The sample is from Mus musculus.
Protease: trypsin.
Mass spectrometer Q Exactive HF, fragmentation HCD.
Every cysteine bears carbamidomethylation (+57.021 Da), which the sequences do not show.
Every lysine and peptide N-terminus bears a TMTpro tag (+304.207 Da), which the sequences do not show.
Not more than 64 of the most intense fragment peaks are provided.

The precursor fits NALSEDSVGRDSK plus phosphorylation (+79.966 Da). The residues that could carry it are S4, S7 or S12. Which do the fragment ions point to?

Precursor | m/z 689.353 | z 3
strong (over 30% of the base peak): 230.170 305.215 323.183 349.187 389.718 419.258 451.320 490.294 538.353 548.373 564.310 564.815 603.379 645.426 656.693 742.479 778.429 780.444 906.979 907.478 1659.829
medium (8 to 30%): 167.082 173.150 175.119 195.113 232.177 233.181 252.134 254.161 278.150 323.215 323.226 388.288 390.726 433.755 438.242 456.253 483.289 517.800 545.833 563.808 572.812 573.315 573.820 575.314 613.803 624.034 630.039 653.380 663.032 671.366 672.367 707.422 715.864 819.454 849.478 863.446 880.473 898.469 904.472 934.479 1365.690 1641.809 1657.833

The observation of b5 at 819.454 and b6 at 934.479 is consistent with S7 and inconsistent with S4. The modification must be on S7, not on S12, to fit y5(2+) at 433.755, y6(2+) at 483.289 and y2 at 538.353. Modification site S7, peptide NALSEDS[+79.9663]VGRDSK.

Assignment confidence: confident
Peak annotations: {"305.215": "tag ion", "419.258": "b1", "433.755": "y5(2+)", "451.320": "y1", "483.289": "y6(2+)", "490.294": "b2", "517.800": "y7-H3PO4(2+)", "538.353": "y2", "575.314": "y8-H3PO4(2+)", "603.379": "b3", "653.380": "y3", "656.693": "p-H3PO4(3+)", "715.864": "b11-H3PO4(2+)", "819.454": "b5", "849.478": "y5-NH3", "934.479": "b6", "1365.690": "y10-H3PO4"}